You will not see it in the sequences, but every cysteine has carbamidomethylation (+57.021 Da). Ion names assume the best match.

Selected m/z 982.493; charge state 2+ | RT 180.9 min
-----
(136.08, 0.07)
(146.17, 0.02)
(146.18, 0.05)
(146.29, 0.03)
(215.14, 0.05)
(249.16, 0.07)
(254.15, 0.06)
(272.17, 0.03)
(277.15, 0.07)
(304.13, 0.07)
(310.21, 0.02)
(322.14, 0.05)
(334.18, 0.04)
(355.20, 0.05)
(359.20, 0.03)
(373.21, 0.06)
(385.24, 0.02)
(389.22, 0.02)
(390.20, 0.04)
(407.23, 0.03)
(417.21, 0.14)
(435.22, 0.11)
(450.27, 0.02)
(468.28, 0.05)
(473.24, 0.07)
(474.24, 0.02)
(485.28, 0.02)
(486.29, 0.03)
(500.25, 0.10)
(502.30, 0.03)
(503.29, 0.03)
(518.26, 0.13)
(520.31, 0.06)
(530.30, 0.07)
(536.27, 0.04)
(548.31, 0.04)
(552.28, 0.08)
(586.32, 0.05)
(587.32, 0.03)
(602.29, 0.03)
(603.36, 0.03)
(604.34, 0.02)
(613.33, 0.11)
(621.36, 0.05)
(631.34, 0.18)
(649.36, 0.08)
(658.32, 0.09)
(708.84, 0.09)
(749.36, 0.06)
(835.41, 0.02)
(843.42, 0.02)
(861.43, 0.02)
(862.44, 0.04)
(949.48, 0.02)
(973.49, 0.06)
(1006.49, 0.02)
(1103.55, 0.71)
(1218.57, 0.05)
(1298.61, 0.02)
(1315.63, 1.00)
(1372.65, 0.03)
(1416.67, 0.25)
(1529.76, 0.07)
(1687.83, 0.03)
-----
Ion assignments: {"359.20": "y3", "473.24": "y4", "602.29": "y5", "749.36": "y6", "862.44": "y7", "949.48": "y8", "1006.49": "y9", "1103.55": "y10", "552.28": "y10++", "1218.57": "y11", "1315.63": "y12", "658.32": "y12++", "1416.67": "y13", "708.84": "y13++", "1529.76": "y14", "1687.83": "y16", "277.15": "b2", "334.18": "b3", "435.22": "b4", "548.31": "b5", "649.36": "b6", "861.43": "b8", "1298.61": "y12-NH3", "835.41": "y16-H2O++", "417.21": "b4-H2O", "530.30": "b5-H2O", "631.34": "b6-H2O", "843.42": "b8-H2O", "249.16": "a2", "407.23": "a4", "520.31": "a5", "621.36": "a6", "973.49": "precursor-H2O++", "215.14": "internal-TL", "304.13": "internal-YGT-H2O", "322.14": "internal-YGT", "355.20": "internal-PGSI", "373.21": "internal-GTLT", "390.20": "internal-IFE", "136.08": "imm Y"}
Match: LYGTLTPDPGSIFENSPR
Estimated confidence: 99%
Alternatives: none
Modifications: none
Chemical formula: C88H134N22O29
Matched intensity: 80%
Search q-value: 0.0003
Measured neutral mass: 1962.971 Da
Order taken from the database: L1-Y2, S16-R18

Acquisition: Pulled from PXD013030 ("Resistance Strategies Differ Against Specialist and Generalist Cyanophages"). Experimental condition: organism: Synechococcus; treatment: cyanophage infection. The protein sample was treated with trypsin for digestion. Instrument: Q Exactive, HCD.